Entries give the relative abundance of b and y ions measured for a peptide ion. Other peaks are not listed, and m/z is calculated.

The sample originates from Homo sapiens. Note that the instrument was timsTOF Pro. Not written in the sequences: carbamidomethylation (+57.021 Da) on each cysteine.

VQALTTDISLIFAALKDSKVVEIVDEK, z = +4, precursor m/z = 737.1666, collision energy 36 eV
  228.134 | 61 "b2"
  276.155 | 51 "y2"
  299.171 | 45 "b3"
  412.255 | 37 "b4"
  490.251 | 32 "y4"
  529.808 | 41 "y9^2+"
  603.335 | 45 "y5"
  694.885 | 76 "y12^2+"
  732.377 | 40 "y6"
  786.946 | 43 "y14^2+"
  822.464 | 65 "y15^2+"
  842.462 | 39 "b8"
  895.999 | 57 "y16^2+"
  929.494 | 31 "b9"
  952.541 | 56 "y17^2+"
  1009.083 | 100 "y18^2+"
  1052.599 | 66 "y19^2+"
  1058.609 | 55 "y9"
  1109.141 | 61 "y20^2+"
  1166.654 | 61 "y21^2+"
  1302.730 | 14 "b12"

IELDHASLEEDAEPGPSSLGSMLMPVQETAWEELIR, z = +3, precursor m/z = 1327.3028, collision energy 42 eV
  401.287 | 40 "y3"
  679.341 | 9 "b6"
  845.452 | 72 "y6"
  1067.992 | 49 "b21^2+"
  1190.055 | 86 "b23^2+"
  1255.575 | 100 "b24^2+"
  1452.649 | 19 "b13"
  1470.759 | 40 "y12"

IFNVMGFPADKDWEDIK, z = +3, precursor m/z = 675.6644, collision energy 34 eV
  375.224 | 46 "y3"
  474.271 | 54 "b4"
  504.266 | 40 "y4"
  608.796 | 100 "y10^2+"
  776.361 | 60 "y13^2+"
  882.917 | 63 "y15^2+"
  883.398 | 22 "b15^2+"
  933.468 | 34 "y7"
  1216.584 | 47 "y10"

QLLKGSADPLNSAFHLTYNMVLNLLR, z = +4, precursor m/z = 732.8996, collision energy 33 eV
  455.753 | 48 "b9^2+"
  486.787 | 58 "y8^2+"
  515.330 | 32 "y4"
  540.350 | 25 "b5"
  569.317 | 5 "b11^2+"
  628.414 | 32 "y5"
  698.420 | 40 "b7"
  727.482 | 21 "y6"
  813.446 | 20 "b8"
  817.448 | 36 "y13^2+"
  846.957 | 33 "b16^2+"
  858.523 | 21 "y7"
  897.481 | 26 "b17^2+"
  953.504 | 50 "y16^2+"
  972.566 | 49 "y8"
  1010.046 | 43 "y17^2+"
  1036.034 | 32 "b19^2+"
  1135.629 | 100 "y9"
  1151.089 | 11 "b21^2+"
  1151.604 | 30 "y20^2+"
  1236.677 | 18 "y10"

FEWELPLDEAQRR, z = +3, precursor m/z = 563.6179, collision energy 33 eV
  277.118 | 52 "b2"
  492.765 | 84 "y8^2+"
  549.307 | 100 "y9^2+"
  613.828 | 42 "y10^2+"
  659.358 | 46 "y5"
  706.868 | 87 "y11^2+"
  984.522 | 8 "y8"
  1226.649 | 61 "y10"

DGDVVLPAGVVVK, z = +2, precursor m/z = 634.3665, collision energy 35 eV
  288.083 | 84 "b3"
  387.151 | 29 "b4"
  669.429 | 100 "y7"
  767.393 | 42 "b8"
  782.513 | 35 "y8"
  881.582 | 43 "y9"

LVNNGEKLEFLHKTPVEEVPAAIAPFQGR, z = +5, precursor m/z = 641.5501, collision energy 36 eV
  507.267 | 55 "y4"
  604.320 | 100 "y5"
  627.310 | 23 "b6"
  675.357 | 76 "y6"
  788.441 | 23 "y7"
  812.446 | 83 "b14^2+"
  868.489 | 53 "b8"
  910.507 | 30 "b16^2+"
  930.516 | 63 "y9"
  1039.549 | 7 "b18^2+"
  1089.084 | 36 "b19^2+"
  1422.768 | 55 "b26^2+"

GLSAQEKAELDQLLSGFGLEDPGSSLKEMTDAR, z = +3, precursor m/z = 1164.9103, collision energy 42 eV
  586.283 | 100 "b6"
  646.319 | 77 "y12^2+"
  703.833 | 87 "y13^2+"
  894.462 | 81 "b17^2+"
  1027.542 | 61 "b10"
  1142.569 | 54 "b11"

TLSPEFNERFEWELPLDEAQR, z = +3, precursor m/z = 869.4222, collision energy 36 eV
  215.139 | 62 "b2"
  302.171 | 35 "b3"
  414.714 | 51 "y7^2+"
  471.256 | 64 "y8^2+"
  503.257 | 11 "y4"
  618.284 | 65 "y5"
  675.335 | 40 "b6"
  693.338 | 36 "y11^2+"
  731.368 | 100 "y6"
  768.859 | 16 "b12^2+"
  828.421 | 78 "y7"
  833.381 | 35 "b13^2+"
  889.923 | 49 "b14^2+"
  941.505 | 46 "y8"
  1070.548 | 36 "y9"
  1153.048 | 43 "y18^2+"
  1196.564 | 14 "y19^2+"